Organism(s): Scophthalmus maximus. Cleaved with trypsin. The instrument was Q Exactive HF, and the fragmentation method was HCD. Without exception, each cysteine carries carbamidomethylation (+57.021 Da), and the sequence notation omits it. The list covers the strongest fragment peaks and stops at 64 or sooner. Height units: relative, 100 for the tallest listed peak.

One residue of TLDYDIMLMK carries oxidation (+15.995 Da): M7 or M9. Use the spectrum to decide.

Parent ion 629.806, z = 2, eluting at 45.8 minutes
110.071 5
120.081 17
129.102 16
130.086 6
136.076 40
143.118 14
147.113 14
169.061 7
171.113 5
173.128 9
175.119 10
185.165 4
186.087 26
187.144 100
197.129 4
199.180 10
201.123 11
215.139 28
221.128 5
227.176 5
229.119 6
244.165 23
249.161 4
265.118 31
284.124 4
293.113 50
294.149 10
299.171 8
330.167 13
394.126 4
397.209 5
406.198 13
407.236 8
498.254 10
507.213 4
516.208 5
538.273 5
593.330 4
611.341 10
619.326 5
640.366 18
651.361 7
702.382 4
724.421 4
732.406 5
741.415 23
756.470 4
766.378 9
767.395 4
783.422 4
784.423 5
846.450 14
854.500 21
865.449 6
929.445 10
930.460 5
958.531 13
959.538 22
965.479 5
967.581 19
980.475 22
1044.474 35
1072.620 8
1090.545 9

The modification is located at M9, i.e. TLDYDIMLM[Oxidation]K. It is M9, and not M7, that fits y2 at 294.149 and y3 at 407.236.

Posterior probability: 0.98
Assigned peaks: 129.10: y1-18 | 130.09: y1-17 | 136.08: imm Y | 147.11: y1 | 187.14: a2 | 197.13: b2-18 | 215.14: b2 | 294.15: y2 | 330.17: b3 | 394.13: int. DYD | 407.24: y3 | 538.27: y4 | 651.36: y5 | 702.38: y6-64 | 766.38: y6 | 865.45: y7-64 | 929.45: y7 | 980.48: y8-64 | 1044.47: y8